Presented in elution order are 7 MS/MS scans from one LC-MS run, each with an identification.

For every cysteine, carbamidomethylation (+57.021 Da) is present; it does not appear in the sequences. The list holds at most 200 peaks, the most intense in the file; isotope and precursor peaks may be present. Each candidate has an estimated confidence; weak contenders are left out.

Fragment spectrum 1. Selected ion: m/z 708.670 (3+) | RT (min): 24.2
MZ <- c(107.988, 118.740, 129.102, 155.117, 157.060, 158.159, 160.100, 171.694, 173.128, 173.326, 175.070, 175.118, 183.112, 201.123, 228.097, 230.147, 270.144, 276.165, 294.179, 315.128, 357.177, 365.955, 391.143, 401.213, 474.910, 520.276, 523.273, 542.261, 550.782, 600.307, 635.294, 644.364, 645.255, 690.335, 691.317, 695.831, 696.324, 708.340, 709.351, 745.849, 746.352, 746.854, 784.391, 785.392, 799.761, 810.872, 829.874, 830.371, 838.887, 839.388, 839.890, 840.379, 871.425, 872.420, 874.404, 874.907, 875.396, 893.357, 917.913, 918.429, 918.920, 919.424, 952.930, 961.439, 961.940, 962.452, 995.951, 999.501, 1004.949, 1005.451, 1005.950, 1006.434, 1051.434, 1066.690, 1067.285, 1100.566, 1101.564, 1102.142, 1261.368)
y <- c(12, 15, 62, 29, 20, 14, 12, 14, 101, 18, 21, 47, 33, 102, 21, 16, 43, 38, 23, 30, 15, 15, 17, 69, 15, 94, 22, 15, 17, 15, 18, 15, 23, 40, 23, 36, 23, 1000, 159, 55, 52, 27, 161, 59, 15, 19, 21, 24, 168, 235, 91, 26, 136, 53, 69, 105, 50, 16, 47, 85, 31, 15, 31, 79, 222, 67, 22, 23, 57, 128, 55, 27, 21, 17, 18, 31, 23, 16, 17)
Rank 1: LSSSAGETSSDTKSPSAQPER as its M+2 isotope 99%
Assignments:
mz,ion
157.060,int SS-H2O
173.128,a2
175.070,int SS
175.118,y1
183.112,b2-H2O
201.123,b2
230.147,int TK
270.144,b3-H2O
357.177,b4-H2O
391.143,int TSSD
401.213,y3
550.782,y10++
600.307,y5
745.849,y14++
746.352,y14++ isotope
746.854,y14++ 2nd isotope
784.391,y7
785.392,y7 isotope
829.874,y16-H2O++
830.371,y16-NH3++
838.887,y16++
839.388,y16++ isotope
839.890,y16++ 2nd isotope
871.425,y8
874.404,y17++
874.907,y17++ isotope
917.913,y18++
952.930,y19-NH3++
961.439,y19++
961.940,y19++ isotope
995.951,y20-H2O++
1004.949,y20++
1005.451,y20++ isotope
1005.950,y20++ 2nd isotope
1100.566,y10
1101.564,y10 isotope

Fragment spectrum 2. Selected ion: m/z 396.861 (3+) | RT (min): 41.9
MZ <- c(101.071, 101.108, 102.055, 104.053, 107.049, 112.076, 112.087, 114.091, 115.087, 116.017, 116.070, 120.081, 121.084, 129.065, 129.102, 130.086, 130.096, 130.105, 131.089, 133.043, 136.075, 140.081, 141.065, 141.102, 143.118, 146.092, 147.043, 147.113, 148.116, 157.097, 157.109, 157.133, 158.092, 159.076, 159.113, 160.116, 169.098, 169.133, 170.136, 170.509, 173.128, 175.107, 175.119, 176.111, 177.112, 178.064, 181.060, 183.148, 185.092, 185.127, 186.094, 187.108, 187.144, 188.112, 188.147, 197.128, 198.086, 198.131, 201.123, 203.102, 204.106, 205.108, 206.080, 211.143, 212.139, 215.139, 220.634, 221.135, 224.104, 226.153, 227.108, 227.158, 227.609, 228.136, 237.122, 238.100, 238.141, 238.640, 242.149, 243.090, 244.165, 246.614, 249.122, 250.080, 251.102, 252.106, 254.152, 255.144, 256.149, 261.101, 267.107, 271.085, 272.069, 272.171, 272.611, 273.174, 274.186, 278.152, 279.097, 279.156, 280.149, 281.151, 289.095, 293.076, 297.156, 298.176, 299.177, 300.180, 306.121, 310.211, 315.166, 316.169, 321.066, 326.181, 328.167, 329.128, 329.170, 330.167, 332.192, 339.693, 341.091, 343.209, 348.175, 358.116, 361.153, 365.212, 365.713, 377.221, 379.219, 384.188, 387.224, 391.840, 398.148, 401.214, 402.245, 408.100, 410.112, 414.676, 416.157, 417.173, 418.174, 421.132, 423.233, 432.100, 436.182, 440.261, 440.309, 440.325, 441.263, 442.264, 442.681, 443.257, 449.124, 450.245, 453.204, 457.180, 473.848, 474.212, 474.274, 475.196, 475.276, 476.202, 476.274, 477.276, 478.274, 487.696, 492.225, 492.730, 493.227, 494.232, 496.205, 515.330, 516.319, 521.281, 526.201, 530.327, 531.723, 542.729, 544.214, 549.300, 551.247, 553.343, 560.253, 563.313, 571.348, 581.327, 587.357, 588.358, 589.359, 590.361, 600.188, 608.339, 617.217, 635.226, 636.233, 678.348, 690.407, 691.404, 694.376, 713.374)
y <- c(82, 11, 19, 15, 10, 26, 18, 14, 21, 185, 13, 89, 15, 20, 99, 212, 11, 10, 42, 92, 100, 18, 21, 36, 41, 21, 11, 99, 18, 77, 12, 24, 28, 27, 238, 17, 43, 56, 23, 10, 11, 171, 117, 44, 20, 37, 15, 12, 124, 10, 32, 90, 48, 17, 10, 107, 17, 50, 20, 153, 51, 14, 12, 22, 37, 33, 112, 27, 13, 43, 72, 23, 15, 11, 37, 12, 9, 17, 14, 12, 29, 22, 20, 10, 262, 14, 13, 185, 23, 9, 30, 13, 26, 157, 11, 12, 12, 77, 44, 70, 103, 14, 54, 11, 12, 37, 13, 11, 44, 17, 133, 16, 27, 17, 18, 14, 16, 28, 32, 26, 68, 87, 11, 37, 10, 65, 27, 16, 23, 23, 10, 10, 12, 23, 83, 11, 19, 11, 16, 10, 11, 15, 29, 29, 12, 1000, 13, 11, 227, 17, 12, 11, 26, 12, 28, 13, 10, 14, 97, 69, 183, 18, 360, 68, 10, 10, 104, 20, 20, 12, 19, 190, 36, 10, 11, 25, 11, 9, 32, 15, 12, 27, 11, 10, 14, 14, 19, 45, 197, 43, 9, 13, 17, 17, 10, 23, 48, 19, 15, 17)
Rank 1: SVQCCLPAPR as its M+1 isotope 99%
Assignments:
mz,ion
101.071,immonium Q
112.087,immonium R-NH3
133.043,immonium C(cam)
157.109,y1-H2O
158.092,y1-NH3
159.113,a2
160.116,a2 isotope
169.098,b2-H2O
175.119,y1
187.108,b2
188.112,b2 isotope
220.634,y4++
221.135,y4++ isotope
255.144,y2-NH3
256.149,y2-NH3 isotope
272.171,y2
273.174,y2 isotope
297.156,b3-H2O
315.166,b3
316.169,b3 isotope
326.181,y3-NH3
343.209,y3
423.233,y4-NH3
440.261,y4
441.263,y4 isotope
442.264,y4 2nd isotope
449.124,int QCC
475.196,b4
476.202,b4 isotope
553.343,y5
617.217,b5-H2O
635.226,b5
636.233,b5 isotope
713.374,y6

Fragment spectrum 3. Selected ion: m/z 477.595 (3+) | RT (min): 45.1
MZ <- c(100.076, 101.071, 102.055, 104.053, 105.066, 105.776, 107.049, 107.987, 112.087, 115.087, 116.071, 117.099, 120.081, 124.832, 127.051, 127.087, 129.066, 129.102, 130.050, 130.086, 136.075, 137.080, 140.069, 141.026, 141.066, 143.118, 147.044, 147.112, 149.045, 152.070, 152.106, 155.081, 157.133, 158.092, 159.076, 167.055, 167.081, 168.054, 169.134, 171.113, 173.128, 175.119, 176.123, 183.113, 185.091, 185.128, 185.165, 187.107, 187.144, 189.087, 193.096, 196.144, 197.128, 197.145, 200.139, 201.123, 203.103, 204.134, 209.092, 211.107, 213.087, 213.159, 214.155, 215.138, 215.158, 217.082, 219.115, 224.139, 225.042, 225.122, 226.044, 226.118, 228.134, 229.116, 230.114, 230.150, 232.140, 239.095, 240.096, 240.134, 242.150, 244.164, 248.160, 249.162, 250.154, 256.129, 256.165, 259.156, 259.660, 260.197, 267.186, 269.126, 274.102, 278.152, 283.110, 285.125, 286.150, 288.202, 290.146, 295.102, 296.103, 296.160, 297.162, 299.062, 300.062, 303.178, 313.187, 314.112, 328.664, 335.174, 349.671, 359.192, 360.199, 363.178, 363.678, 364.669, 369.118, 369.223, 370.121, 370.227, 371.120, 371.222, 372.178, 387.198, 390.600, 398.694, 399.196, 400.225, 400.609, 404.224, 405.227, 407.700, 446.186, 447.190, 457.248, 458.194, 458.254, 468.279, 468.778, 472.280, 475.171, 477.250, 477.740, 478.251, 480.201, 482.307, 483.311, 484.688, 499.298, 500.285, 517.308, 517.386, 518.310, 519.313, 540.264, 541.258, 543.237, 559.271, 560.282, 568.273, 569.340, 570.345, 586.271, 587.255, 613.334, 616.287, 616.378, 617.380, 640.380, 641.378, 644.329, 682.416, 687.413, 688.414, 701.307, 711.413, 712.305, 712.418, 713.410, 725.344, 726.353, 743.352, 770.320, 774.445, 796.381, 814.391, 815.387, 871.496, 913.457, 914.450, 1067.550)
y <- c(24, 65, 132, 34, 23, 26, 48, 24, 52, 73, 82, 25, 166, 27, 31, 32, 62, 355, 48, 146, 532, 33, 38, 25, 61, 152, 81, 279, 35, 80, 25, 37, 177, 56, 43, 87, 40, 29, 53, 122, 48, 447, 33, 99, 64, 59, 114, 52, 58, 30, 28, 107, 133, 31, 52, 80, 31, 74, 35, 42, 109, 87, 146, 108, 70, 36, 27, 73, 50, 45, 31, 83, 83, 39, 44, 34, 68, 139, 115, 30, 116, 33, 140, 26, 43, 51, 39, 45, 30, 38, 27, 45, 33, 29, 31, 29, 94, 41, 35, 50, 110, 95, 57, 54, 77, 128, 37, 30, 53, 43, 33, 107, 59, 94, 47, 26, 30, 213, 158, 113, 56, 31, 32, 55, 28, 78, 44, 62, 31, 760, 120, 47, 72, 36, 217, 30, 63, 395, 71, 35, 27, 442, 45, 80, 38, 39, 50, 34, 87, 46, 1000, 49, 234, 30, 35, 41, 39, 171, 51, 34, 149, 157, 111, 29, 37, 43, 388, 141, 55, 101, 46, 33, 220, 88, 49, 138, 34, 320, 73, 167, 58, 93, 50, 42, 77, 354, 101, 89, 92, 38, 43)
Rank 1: IDKSDPSAVLTQR as its M+1 isotope 99%
Assignments:
mz,ion
101.071,immonium Q
112.087,immonium R-NH3
158.092,y1-NH3
175.119,y1
176.123,y1 isotope
201.123,a2
211.107,b2-H2O
229.116,b2
250.154,y4-H2O++
256.129,int PSA
259.156,y4++
259.660,y4++ isotope
286.150,y2-NH3
303.178,y2
328.664,b6++
363.178,b7-H2O++
363.678,b7-H2O++ isotope
372.178,b7++
387.198,y3-NH3
398.694,b8-H2O++
399.196,b8-H2O++ isotope
404.224,y3
405.227,y3 isotope
407.700,b8++
446.186,int DKSD
447.190,int DKSD isotope
468.279,int PSAVL
499.298,y4-H2O
500.285,y4-NH3
517.308,y4
518.310,y4 isotope
519.313,y4 2nd isotope
541.258,b5-H2O
559.271,b5
616.378,y5
617.380,y5 isotope
687.413,y6
688.414,y6 isotope
725.344,b7-H2O
726.353,b7-H2O isotope
743.352,b7
774.445,y7
796.381,b8-H2O
814.391,b8
815.387,b8 isotope
871.496,y8
913.457,b9

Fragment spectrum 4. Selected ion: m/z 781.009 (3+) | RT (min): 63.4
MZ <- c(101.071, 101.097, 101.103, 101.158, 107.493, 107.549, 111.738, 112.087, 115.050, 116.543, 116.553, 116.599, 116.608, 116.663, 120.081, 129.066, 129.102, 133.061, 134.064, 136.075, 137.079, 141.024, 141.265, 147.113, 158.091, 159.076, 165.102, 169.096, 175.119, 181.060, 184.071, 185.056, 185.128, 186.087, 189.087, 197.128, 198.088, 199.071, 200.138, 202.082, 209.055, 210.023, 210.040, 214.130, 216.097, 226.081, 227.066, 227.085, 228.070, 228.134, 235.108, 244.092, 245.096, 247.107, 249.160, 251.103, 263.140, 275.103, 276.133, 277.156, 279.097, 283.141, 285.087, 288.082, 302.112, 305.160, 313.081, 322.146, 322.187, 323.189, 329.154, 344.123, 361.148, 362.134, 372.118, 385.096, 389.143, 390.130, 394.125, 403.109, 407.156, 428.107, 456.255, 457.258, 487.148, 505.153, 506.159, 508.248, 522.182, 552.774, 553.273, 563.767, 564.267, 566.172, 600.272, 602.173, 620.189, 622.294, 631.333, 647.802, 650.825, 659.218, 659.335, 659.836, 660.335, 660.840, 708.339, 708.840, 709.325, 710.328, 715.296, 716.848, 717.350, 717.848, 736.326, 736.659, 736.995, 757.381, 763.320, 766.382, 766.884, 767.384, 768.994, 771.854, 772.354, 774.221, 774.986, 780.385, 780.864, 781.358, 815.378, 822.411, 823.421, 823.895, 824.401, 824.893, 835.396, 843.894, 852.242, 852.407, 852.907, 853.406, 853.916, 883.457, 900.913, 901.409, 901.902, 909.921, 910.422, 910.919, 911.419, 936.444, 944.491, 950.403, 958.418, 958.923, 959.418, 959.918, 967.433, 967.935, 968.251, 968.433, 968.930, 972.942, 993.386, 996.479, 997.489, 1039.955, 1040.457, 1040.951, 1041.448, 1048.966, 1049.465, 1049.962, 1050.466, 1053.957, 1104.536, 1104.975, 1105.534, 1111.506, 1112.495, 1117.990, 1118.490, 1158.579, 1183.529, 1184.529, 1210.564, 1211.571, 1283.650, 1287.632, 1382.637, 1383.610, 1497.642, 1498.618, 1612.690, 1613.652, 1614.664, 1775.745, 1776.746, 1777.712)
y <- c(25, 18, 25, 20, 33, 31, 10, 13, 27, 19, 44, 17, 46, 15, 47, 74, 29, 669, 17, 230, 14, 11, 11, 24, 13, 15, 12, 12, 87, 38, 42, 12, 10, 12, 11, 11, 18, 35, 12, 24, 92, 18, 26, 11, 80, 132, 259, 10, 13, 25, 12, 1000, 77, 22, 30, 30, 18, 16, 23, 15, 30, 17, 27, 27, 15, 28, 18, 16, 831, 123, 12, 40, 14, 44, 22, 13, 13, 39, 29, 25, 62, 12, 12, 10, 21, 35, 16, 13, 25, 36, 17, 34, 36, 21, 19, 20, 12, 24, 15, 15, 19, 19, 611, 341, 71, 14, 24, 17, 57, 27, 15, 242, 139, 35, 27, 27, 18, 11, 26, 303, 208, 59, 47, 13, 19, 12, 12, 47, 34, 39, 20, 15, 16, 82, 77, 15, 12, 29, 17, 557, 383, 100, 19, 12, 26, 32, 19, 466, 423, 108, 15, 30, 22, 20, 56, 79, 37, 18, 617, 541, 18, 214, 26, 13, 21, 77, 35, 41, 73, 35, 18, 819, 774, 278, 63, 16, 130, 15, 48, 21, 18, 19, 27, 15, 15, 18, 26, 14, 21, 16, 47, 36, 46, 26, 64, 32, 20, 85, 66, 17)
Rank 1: DQYDDGDVDGRPANLSNADFR as its M+1 isotope 99%
Assignments:
mz,ion
101.071,immonium Q
112.087,immonium R-NH3
120.081,immonium F
136.075,immonium Y
137.079,immonium Y isotope
158.091,y1-NH3
169.096,int PA
175.119,y1
184.071,int SN-H2O
186.087,int AN
200.138,int NL-CO
202.082,int SN
214.130,int GR
216.097,a2
226.081,b2-H2O
227.066,b2-NH3
227.085,b2-H2O isotope
228.070,b2-NH3 isotope
228.134,int NL
244.092,b2
245.096,b2 isotope
251.103,int YD-CO
279.097,int YD
283.141,int PAN
288.082,int DDG
305.160,y2-NH3
322.187,y2
323.189,y2 isotope
329.154,int DGR
389.143,b3-H2O
390.130,b3-NH3
394.125,int YDD
403.109,int DDGD
407.156,b3
505.153,b4-NH3
506.159,b4-NH3 isotope
508.248,y4
522.182,b4
552.774,y10++
553.273,y10++ isotope
622.294,y5
650.825,y12-NH3++
659.335,y12++
659.836,y12++ isotope
660.335,y12++ 2nd isotope
660.840,y12++ 3rd isotope
708.339,y13-NH3++
708.840,y13-NH3++ isotope
709.325,y6
710.328,y6 isotope
716.848,y13++
717.350,y13++ isotope
717.848,y13++ 2nd isotope
757.381,y14-H2O++
766.382,y14++
766.884,y14++ isotope
767.384,y14++ 2nd isotope
815.378,y15-NH3++
822.411,y7
823.421,y7 isotope
823.895,y15++
824.401,y15++ isotope
843.894,y16-NH3++
852.407,y16++
852.907,y16++ isotope
853.406,y16++ 2nd isotope
900.913,y17-H2O++
901.409,y17-NH3++
909.921,y17++
910.422,y17++ isotope
910.919,y17++ 2nd isotope
911.419,y17++ 3rd isotope
936.444,y8
958.923,y18-NH3++
959.418,y18-NH3++ isotope
959.918,y18-NH3++ 2nd isotope
967.433,y18++
967.935,y18++ isotope
968.433,y18++ 2nd isotope
968.930,y18++ 3rd isotope
1039.955,y19-H2O++
1040.457,y19-NH3++
1040.951,y19-NH3++ isotope
1041.448,y19-NH3++ 2nd isotope
1048.966,y19++
1049.465,y19++ isotope
1049.962,y19++ 2nd isotope
1050.466,y19++ 3rd isotope
1104.536,y10
1105.534,y10 isotope

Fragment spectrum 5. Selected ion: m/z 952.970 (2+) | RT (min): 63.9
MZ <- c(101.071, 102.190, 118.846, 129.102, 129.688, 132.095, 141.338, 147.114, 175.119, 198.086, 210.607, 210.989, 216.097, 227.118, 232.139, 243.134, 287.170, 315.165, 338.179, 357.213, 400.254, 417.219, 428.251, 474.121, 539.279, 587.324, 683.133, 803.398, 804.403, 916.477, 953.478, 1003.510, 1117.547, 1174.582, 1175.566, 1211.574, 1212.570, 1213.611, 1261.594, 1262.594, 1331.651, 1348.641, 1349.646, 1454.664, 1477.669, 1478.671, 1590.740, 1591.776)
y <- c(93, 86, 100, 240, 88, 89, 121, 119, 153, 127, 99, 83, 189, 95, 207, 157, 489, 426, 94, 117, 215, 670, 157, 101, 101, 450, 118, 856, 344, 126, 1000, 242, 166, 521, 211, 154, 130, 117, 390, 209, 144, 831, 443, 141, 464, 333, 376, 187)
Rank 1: ASGVLESSGNSISEGIGQGR 99%
Assignments:
mz,ion
101.071,immonium Q
175.119,y1
198.086,b3-H2O
216.097,b3
232.139,y2
243.134,int LE
287.170,a4
315.165,b4
357.213,int SGVL
400.254,a5
417.219,y4
428.251,b5
539.279,b6-H2O
587.324,y6
803.398,y8
804.403,y8 isotope
916.477,y9
1003.510,y10
1117.547,y11
1174.582,y12
1261.594,y13
1262.594,y13 isotope
1348.641,y14
1349.646,y14 isotope
1477.669,y15
1478.671,y15 isotope
1590.740,y16

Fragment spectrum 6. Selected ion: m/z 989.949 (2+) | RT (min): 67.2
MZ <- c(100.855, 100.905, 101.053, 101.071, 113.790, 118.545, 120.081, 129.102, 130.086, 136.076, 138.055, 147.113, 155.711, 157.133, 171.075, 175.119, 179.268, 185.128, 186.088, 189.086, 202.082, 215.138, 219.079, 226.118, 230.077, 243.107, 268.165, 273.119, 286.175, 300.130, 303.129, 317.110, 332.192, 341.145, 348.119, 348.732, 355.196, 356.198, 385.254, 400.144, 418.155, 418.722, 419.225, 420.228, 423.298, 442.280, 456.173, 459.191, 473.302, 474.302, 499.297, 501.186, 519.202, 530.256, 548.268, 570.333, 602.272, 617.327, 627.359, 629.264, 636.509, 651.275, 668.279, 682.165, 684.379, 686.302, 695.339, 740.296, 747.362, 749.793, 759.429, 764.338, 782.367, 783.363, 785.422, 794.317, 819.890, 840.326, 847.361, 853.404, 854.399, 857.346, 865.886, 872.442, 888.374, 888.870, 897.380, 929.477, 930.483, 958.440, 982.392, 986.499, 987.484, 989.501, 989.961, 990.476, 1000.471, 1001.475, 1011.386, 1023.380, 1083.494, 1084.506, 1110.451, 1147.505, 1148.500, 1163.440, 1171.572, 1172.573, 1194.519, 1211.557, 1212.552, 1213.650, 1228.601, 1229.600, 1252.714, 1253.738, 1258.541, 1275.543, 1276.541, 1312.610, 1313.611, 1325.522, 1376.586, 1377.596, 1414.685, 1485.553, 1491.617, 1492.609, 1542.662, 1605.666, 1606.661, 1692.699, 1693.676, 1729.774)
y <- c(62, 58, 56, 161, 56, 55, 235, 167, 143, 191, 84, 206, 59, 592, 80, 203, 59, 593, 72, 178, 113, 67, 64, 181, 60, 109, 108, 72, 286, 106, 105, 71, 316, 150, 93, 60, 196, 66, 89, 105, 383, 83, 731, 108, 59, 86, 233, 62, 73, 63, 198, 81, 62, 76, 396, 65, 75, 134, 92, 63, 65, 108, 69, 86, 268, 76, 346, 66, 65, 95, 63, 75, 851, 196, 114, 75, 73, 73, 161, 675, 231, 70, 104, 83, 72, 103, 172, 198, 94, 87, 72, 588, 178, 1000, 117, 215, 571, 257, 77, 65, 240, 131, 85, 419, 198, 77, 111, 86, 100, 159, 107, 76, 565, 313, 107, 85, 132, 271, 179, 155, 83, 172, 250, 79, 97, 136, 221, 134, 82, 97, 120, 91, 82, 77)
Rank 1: AITSNDTQM(ox)FASFESGQK as its M+1 isotope 99%
Assignments:
mz,ion
101.071,immonium Q
120.081,immonium F
129.102,y1-H2O
130.086,y1-NH3
147.113,y1
157.133,a2
171.075,int TS-H2O
185.128,b2
186.088,int GQ
189.086,int TS
202.082,int SN
215.138,int IT
230.077,int ND
268.165,b3-H2O
273.119,int SGQ
286.175,b3
303.129,int TSN
317.110,int SND
332.192,y3
355.196,b4-H2O
356.198,b4-H2O isotope
418.155,int TSND
419.225,y4
420.228,y4 isotope
530.256,y5-H2O
548.268,y5
602.272,b6
686.302,b7-NH3
695.339,y6
782.367,y7
783.363,y7 isotope
853.404,y8
854.399,y8 isotope
888.374,y16-H2O++
888.870,y16-NH3++
897.380,y16++
1000.471,y9
1001.475,y9 isotope
1147.505,y10
1148.500,y10 isotope
1211.557,y11-CH4SO
1212.552,y11-CH4SO isotope
1258.541,y11-NH3
1275.543,y11
1276.541,y11 isotope
1312.610,y12-CH4SO
1313.611,y12-CH4SO isotope
1376.586,y12
1377.596,y12 isotope
1491.617,y13
1492.609,y13 isotope
1542.662,b14-NH3
1605.666,y14
1606.661,y14 isotope
1692.699,y15

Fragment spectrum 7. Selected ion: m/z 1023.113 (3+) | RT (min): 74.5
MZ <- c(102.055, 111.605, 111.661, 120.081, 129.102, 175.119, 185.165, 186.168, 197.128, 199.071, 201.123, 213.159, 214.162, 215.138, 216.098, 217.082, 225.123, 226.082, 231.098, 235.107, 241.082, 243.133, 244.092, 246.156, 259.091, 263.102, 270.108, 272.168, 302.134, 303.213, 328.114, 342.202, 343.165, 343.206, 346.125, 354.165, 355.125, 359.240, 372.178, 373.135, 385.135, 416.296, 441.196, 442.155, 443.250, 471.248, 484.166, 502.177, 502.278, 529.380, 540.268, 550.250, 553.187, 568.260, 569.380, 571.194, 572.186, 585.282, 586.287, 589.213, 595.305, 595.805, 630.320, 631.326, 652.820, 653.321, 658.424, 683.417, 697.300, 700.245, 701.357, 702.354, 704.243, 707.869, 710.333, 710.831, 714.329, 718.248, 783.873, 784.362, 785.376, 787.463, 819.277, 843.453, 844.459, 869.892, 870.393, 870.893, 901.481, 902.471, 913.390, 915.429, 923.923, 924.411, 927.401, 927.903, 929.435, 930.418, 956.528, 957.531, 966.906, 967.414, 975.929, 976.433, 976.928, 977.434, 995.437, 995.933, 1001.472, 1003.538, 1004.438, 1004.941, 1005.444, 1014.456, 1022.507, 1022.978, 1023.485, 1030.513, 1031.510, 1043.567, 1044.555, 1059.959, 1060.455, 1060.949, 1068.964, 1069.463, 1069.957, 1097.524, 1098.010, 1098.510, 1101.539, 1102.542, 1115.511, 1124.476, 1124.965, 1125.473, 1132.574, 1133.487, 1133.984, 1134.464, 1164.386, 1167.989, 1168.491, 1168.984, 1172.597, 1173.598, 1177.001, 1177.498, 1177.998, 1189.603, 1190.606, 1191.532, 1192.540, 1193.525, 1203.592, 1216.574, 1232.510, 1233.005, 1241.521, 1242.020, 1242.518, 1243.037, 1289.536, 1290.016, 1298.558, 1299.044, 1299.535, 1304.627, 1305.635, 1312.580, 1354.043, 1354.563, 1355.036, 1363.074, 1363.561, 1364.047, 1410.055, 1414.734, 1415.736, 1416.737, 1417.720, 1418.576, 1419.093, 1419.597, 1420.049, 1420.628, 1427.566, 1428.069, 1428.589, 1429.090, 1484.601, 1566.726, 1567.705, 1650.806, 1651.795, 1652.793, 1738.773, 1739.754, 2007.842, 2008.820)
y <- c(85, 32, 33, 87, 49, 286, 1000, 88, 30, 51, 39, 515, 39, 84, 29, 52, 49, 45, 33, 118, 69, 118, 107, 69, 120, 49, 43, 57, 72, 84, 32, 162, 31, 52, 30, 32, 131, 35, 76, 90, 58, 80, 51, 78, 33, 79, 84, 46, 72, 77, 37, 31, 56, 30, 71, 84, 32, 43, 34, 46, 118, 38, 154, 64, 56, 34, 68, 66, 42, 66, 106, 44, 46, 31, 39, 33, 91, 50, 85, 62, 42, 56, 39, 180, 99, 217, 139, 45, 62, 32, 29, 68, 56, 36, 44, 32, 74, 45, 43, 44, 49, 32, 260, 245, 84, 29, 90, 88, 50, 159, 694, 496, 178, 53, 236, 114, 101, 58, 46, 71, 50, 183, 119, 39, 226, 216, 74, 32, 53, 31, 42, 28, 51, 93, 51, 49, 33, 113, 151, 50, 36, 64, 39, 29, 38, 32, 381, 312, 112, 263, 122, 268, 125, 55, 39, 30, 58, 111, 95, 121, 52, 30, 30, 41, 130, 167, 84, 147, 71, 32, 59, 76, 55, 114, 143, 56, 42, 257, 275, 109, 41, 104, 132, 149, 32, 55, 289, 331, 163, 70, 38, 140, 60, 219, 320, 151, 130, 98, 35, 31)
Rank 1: VIEENESEEGPDGDFDDGESEEELLKR as its M+1 isotope 99%
Assignments:
mz,ion
102.055,immonium E
120.081,immonium F
175.119,y1
185.165,a2
186.168,a2 isotope
199.071,int ES-H2O
213.159,b2
214.162,b2 isotope
215.138,int IE-CO
216.098,int EN-CO
217.082,int ES
225.123,int IE-H2O
226.082,int EN-H2O
231.098,int EE-CO
235.107,int DF-CO
241.082,int EE-H2O
243.133,int IE
244.092,int EN
259.091,int EE
263.102,int DF
270.108,int GPD
303.213,y2
328.114,int ESE-H2O
342.202,b3
343.206,b3 isotope
346.125,int ESE
354.165,int IEE-H2O
355.125,int EEN-H2O
372.178,int IEE
373.135,int EEN
385.135,int PDGD
416.296,y3
443.250,a4
471.248,b4
502.177,int EENE
502.278,y8++
529.380,y4
568.260,b5-NH3
585.282,b5
586.287,b5 isotope
595.305,y10++
595.805,y10++ isotope
652.820,y11++
653.321,y11++ isotope
658.424,y5
697.300,b6-NH3
710.333,y12++
710.831,y12++ isotope
714.329,b6
783.873,y13++
787.463,y6
869.892,y15++
870.393,y15++ isotope
870.893,y15++ 2nd isotope
927.401,y16++
927.903,y16++ isotope
975.929,y17++
976.433,y17++ isotope
976.928,y17++ 2nd isotope
977.434,y17++ 3rd isotope
995.437,y18-H2O++
995.933,y18-H2O++ isotope
1003.538,y8
1004.438,y18++
1004.941,y18++ isotope
1005.444,y18++ 2nd isotope
1059.959,y19-H2O++
1060.455,y19-H2O++ isotope
1060.949,y19-H2O++ 2nd isotope
1068.964,y19++
1069.463,y19++ isotope
1069.957,y19++ 2nd isotope
1124.476,y20-H2O++
1132.574,y9
1133.487,y20++
1133.984,y20++ isotope
1167.989,y21-H2O++
1168.491,y21-H2O++ isotope
1168.984,y21-H2O++ 2nd isotope
1177.001,y21++
1177.498,y21++ isotope
1177.998,y21++ 2nd isotope
1189.603,y10
1190.606,y10 isotope
1232.510,y22-H2O++
1233.005,y22-NH3++
1241.521,y22++
1242.020,y22++ isotope
1242.518,y22++ 2nd isotope
1289.536,y23-H2O++
1290.016,y23-NH3++
1304.627,y11
1305.635,y11 isotope
1354.043,y24-H2O++
1354.563,y24-NH3++
1363.074,y24++
1418.576,y25-H2O++
1427.566,y25++
1428.069,y25++ isotope
1566.726,y13
1738.773,y15

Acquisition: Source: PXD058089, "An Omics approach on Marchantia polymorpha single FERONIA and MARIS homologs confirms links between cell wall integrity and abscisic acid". The specimen is from Marchantia polymorpha. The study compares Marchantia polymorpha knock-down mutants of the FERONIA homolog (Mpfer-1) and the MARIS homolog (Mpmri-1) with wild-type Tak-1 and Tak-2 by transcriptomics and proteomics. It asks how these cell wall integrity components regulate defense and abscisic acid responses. Sample details: run type: fraction series; material: thallus with rhizoids; pooled conditions: Tak-1, Tak-2, Mpfer-1, Mpmri-1; extract: strong cation exchange fractionation; fraction: SCX fraction 5. Digest: trypsin. Which instrument and fragmentation? Q Exactive Plus and HCD.